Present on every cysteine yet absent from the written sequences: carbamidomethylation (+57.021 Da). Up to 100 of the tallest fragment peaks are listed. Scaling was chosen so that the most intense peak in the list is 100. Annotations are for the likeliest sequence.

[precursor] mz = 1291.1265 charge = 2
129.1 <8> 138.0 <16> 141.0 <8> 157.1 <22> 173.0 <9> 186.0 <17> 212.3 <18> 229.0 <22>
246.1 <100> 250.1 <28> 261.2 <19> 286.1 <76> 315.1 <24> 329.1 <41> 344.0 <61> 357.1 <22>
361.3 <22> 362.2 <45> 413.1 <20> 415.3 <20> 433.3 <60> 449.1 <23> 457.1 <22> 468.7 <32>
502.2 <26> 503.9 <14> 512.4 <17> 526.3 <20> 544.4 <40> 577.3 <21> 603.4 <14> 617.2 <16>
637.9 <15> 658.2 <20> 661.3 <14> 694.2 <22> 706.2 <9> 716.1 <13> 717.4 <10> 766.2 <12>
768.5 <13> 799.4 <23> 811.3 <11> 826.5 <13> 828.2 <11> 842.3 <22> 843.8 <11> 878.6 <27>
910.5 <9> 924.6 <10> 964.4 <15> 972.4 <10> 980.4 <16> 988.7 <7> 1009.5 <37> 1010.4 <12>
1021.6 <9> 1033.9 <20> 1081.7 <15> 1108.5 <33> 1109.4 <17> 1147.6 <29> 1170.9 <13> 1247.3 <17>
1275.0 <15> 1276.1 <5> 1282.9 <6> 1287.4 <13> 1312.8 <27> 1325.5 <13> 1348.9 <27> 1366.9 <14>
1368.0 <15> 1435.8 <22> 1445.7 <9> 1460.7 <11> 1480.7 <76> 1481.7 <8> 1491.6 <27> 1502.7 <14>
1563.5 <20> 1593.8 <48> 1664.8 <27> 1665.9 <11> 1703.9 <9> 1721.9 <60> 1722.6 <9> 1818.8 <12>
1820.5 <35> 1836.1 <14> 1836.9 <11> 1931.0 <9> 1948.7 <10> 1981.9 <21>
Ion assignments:
246.1  y(2) +AR
361.3  y(3) +D
603.4  y(5) +EL
878.6  y(8) +TSS
1009.5  y(9) +M
1108.5  y(10) +V
1480.7  y(13) +NEE
1593.8  y(14) +I
1664.8  y(15) +A
1721.9  y(16) +G
261.2  b(2) +FL
362.2  b(3) +T
433.3  b(4) +A
988.7  b(10)
1703.9  b(16)
157.1  y(1)-18
415.3  b(4)-18
717.4  a(7)
1445.7  a(14)
1282.9  precursor-17^2
1010.4  y(9)+i
1109.4  y(10)+i
1481.7  y(13)+i
1665.9  y(15)+i
Peptide call: FLTALAQDGAINEEVMTSSELDAR
Confidence in the match: 99%
Mods: none; Chemical formula: C109H177N29O41S; Monoisotopic mass: 2580.2377 Da; Precursor error: +0.3 ppm; Intensity explained: 35%; Cleavages seen: 13 of 23; Organism: Danio rerio

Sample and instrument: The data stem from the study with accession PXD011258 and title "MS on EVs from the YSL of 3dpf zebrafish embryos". The material is from Danio rerio. Proteins were cut into peptides with trypsin. Instrument and fragmentation method: LTQ Orbitrap, HCD. Fragment tolerance: 0.5 m/z.